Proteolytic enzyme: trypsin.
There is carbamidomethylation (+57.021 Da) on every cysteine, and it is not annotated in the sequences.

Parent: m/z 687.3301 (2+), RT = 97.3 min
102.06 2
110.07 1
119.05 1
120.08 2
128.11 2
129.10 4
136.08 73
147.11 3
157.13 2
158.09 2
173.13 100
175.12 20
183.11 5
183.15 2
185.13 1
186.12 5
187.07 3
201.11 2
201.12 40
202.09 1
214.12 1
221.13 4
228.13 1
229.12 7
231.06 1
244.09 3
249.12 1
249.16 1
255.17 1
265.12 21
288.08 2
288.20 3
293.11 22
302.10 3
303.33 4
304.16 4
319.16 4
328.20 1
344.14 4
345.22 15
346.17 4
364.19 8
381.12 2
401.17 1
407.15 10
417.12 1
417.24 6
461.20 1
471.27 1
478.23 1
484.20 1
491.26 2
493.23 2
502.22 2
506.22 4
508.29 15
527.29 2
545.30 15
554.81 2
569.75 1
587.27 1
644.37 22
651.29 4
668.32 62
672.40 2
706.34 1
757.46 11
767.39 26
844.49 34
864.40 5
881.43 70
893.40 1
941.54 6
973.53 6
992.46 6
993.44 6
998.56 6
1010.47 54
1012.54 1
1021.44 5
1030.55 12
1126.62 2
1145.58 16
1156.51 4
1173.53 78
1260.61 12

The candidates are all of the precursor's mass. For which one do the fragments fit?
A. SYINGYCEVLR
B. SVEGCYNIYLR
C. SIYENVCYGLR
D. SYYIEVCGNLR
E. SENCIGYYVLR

Choice C (SIYENVCYGLR). b and y ions matched in the spectrum: 5 for A, 2 for B, 14 for C, 2 for D and 2 for E.

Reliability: 99%
Peak annotations:
- imm E, 102.06
- imm Y, 136.08
- y1-NH3, 158.09
- a2, 173.13
- y1, 175.12
- b2-H2O, 183.11
- internal-NV-CO, 186.12
- b2, 201.12
- internal-NV, 214.12
- internal-EN, 244.09
- internal-YE-CO, 265.12
- y2, 288.20
- internal-YE, 293.11
- y3-NH3, 328.20
- y3, 345.22
- b3-H2O, 346.17
- b3, 364.19
- internal-CYG, 381.12
- internal-YEN, 407.15
- y4-NH3, 491.26
- b4, 493.23
- internal-YENV, 506.22
- y4, 508.29
- y9(2+), 587.27
- y5-NH3, 651.29
- y5, 668.32
- b6, 706.34
- y6, 767.39
- y7-NH3, 864.40
- y7, 881.43
- y8-H2O, 992.46
- y8-NH3, 993.44
- y8, 1010.47
- y9-NH3, 1156.51
- y9, 1173.53